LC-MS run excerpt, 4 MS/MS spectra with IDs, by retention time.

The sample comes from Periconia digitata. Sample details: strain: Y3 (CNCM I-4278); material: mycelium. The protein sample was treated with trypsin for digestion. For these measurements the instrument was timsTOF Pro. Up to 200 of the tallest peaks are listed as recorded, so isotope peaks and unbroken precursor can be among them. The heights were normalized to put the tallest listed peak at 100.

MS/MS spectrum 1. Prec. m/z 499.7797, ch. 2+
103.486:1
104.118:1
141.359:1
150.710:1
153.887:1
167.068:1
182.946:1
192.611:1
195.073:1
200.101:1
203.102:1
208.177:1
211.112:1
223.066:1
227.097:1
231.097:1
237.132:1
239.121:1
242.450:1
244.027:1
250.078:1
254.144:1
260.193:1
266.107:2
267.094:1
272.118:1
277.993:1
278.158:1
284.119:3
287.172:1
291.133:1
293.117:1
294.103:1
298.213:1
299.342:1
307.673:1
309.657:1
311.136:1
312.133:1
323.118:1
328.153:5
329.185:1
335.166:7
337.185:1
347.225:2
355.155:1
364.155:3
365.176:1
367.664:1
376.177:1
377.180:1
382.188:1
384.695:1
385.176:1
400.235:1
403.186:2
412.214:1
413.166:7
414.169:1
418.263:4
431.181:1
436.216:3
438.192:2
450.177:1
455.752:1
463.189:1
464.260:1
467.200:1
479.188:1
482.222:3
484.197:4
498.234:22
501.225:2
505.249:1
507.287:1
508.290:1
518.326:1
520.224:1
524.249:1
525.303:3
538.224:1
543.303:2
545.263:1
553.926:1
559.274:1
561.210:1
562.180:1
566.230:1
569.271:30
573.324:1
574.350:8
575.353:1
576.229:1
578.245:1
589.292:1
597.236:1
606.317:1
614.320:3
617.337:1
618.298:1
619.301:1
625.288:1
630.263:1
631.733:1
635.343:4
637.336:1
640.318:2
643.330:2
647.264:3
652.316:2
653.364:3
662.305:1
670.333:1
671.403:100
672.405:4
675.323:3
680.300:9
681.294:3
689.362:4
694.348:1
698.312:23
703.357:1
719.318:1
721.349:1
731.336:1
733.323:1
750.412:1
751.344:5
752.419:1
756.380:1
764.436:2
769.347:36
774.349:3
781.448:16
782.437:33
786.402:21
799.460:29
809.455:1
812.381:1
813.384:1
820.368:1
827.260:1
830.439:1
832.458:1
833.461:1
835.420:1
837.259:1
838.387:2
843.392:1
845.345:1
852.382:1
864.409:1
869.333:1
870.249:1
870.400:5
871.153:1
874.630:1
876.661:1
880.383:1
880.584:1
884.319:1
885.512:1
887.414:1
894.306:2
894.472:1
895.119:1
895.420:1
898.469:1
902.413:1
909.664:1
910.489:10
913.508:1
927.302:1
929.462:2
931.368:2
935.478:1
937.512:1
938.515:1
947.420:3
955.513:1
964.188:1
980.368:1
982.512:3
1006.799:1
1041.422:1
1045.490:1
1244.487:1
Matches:
* AQQPGVASIK | 99%
Molecular formula: C43H75N13O14 | Precursor error: -10.8 ppm | Cleavages seen: 7 of 9
Interpreted peaks:
mz,ion
200.101,b2
260.193,y2
311.136,b3-NH3
347.225,y3
400.235,y8^2
412.214,PGVAS internal
418.263,y4
455.752,y9-NH3^2
464.260,y9^2
574.350,y6
575.353,y6 13C
671.403,y7
672.405,y7 13C
721.349,b8-H2O
781.448,y8-H2O
782.437,y8-NH3
799.460,y8
835.420,b9-NH3
910.489,y9-NH3
Probably mixed in: ETAEAYMGK, 2+, precursor 500.22. Ions: b2 231.097, y4 498.234, y5 569.271, y6 698.312, y7 769.347, y8 870.400

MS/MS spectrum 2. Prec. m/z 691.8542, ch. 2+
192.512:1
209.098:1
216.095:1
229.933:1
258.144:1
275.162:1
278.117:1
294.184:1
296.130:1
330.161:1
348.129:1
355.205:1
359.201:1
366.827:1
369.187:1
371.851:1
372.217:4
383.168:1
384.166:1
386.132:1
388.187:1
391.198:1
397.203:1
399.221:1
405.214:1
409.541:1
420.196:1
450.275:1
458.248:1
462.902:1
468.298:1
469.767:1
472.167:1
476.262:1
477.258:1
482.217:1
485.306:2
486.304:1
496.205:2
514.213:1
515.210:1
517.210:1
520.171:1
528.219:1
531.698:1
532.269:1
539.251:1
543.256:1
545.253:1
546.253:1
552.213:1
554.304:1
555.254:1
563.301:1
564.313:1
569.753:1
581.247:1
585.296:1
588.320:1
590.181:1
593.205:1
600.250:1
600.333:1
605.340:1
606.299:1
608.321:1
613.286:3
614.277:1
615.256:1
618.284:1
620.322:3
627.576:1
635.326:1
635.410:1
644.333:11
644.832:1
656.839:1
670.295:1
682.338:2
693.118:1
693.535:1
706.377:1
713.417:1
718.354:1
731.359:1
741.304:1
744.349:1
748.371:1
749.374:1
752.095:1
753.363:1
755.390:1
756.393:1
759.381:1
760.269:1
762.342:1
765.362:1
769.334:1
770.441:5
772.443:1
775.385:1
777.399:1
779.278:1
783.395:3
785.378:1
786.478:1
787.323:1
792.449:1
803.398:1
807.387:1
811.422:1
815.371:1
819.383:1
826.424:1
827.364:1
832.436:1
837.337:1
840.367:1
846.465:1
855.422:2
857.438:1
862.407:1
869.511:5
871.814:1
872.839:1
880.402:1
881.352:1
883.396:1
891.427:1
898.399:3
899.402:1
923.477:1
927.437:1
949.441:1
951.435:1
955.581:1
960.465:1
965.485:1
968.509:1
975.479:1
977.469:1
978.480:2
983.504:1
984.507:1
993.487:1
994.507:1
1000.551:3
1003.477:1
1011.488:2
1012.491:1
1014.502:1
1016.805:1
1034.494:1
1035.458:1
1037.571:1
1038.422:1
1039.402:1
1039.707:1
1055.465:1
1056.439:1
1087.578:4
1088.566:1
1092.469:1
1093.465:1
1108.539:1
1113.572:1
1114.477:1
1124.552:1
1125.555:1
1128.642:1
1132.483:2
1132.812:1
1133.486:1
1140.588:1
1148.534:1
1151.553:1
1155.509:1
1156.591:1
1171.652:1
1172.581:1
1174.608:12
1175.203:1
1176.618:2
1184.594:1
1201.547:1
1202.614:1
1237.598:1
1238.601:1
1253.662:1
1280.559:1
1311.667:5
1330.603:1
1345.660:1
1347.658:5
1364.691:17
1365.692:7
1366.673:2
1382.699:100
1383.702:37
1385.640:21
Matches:
* AHSSMVGIDLPQK | 99%
Molecular formula: C59H99N17O19S | Precursor error: -6.2 ppm | Cleavages seen: 11 of 12
Interpreted peaks:
mz,ion
258.144,y2-NH3
296.130,b3
372.217,y3
383.168,b4
399.221,GIDL internal
485.306,y4
496.205,b5-H2O
514.213,b5
600.333,y5
613.286,b6
670.295,b7
713.417,y6
765.362,b8-H2O
770.441,y7
783.395,b8
869.511,y8
880.402,b9-H2O
898.399,b9
899.402,b9 13C
983.504,y9-NH3
984.507,y9-NH3 13C
993.487,b10-H2O
1000.551,y9
1011.488,b10
1012.491,b10 13C
1087.578,y10
1108.539,b11
1156.591,y11-H2O
1174.608,y11
1311.667,y12
1382.699,precursor
1383.702,precursor 13C

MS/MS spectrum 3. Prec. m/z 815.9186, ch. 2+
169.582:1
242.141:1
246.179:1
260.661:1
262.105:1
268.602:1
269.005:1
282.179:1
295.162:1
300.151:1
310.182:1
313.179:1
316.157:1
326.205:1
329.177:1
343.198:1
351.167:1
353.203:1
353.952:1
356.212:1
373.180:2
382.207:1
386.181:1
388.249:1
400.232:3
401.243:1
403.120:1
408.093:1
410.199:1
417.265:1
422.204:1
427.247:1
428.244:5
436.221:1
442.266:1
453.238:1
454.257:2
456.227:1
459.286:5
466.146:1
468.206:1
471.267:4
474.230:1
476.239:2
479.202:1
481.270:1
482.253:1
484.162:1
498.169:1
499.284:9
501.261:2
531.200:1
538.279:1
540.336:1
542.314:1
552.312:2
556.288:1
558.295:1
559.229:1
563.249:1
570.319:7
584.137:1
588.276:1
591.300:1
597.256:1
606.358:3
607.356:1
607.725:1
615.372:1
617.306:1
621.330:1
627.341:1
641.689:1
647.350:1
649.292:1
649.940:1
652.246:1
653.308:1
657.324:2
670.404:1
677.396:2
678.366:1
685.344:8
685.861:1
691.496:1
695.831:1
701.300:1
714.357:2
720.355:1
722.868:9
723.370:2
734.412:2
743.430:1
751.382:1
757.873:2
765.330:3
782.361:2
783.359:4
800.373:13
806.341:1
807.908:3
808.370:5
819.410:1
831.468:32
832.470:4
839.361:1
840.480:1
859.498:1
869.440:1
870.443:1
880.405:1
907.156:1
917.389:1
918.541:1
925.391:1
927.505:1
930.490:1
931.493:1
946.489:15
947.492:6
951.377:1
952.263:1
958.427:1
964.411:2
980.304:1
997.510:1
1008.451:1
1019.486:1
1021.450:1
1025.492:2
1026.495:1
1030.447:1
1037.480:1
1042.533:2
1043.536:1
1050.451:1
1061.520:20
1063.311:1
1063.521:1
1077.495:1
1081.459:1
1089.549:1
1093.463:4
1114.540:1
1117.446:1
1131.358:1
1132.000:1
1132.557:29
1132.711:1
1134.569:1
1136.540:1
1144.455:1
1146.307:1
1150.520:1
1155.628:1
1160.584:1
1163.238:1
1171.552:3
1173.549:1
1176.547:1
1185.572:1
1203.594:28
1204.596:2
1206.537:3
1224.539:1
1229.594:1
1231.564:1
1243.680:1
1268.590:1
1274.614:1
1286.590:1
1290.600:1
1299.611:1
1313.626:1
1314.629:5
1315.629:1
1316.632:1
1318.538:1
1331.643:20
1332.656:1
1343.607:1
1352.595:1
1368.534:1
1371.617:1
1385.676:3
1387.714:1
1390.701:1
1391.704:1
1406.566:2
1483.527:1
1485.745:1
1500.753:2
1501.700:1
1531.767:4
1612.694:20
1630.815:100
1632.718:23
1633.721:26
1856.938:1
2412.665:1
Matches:
* VSLQAADDPGAFNVVK | 99%
Molecular formula: C72H115N19O24 | Precursor error: -8.3 ppm | Cleavages seen: 14 of 15
Interpreted peaks:
mz,ion
246.179,y2
282.179,b3-H2O
329.177,SLQ internal
428.244,b4
442.266,y4-NH3
459.286,y4
481.270,b5-H2O
482.253,b5-NH3
499.284,b5
552.312,b6-H2O
570.319,b6
606.358,y5
607.356,y5 13C
657.324,y13-H2O^2
677.396,y6
685.344,b7
714.357,y14-NH3^2
722.868,y14^2
723.370,y14^2 13C
734.412,y7
757.873,y15-NH3^2
782.361,b8-H2O
783.359,b8-NH3
800.373,b8
831.468,y8
832.470,y8 13C
880.405,b9-NH3
946.489,y9
947.492,y9 13C
1008.451,b11-NH3
1025.492,b11
1026.495,b11 13C
1061.520,y10
1114.540,y11-H2O
1132.557,y11
1185.572,y12-H2O
1203.594,y12
1204.596,y12 13C
1268.590,b13-H2O
1286.590,b13
1313.626,y13-H2O
1314.629,y13-NH3
1315.629,y13-NH3 13C
1316.632,y13-NH3 13C2
1331.643,y13
1332.656,y13 13C
1385.676,b14
1531.767,y15

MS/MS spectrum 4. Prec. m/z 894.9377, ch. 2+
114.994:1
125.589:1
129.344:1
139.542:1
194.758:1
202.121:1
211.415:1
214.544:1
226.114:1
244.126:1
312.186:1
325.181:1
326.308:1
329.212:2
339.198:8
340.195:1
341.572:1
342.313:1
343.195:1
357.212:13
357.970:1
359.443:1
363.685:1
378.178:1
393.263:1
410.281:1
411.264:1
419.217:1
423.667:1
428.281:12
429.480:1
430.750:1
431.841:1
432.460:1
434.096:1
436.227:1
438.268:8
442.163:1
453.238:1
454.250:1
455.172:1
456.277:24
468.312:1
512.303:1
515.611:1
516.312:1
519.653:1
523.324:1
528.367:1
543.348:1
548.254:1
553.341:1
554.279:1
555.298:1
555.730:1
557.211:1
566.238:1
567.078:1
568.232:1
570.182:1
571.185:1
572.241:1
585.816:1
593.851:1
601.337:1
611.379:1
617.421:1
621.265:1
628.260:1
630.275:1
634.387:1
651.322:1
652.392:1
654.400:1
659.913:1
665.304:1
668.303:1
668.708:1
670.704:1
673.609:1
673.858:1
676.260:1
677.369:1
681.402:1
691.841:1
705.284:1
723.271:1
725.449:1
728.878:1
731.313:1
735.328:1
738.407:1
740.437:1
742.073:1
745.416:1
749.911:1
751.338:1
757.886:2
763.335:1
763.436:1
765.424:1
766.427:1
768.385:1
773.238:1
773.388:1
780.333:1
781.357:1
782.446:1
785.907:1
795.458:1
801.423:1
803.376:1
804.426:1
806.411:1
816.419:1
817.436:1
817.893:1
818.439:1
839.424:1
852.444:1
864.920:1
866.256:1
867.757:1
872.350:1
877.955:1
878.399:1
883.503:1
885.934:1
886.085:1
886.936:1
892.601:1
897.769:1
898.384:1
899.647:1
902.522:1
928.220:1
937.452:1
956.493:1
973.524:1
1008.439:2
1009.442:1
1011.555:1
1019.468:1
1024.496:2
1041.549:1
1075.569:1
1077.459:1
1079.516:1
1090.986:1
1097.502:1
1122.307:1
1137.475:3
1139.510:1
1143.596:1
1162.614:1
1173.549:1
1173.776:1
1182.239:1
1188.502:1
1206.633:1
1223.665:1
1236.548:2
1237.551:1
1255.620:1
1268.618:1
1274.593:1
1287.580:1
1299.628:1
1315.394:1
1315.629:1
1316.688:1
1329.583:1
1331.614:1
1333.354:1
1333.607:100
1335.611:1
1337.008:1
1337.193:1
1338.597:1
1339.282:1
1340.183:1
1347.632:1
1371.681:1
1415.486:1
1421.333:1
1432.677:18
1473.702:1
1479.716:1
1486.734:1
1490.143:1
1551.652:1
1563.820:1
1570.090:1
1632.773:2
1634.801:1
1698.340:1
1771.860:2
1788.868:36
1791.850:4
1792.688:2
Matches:
* GVSIVPVEIDDVGMC[Carbamidomethyl]AK | 90%
Molecular formula: C76H129N19O26S2 | Precursor error: -10.6 ppm | Cleavages seen: 11 of 16
Interpreted peaks:
mz,ion
226.114,b3-H2O
244.126,b3
339.198,b4-H2O
357.212,b4
378.178,y3
428.281,a5
438.268,b5-H2O
456.277,b5
554.279,PVEID internal
566.238,y5
634.387,b7-H2O
652.392,b7
665.304,y6
763.436,b8-H2O
773.388,y14^2
780.333,y7
885.934,precursor-H2O^2
1008.439,y9
1009.442,y9 13C
1137.475,y10
1236.548,y11
1237.551,y11 13C
1333.607,y12
1432.677,y13
1632.773,y15
1788.868,precursor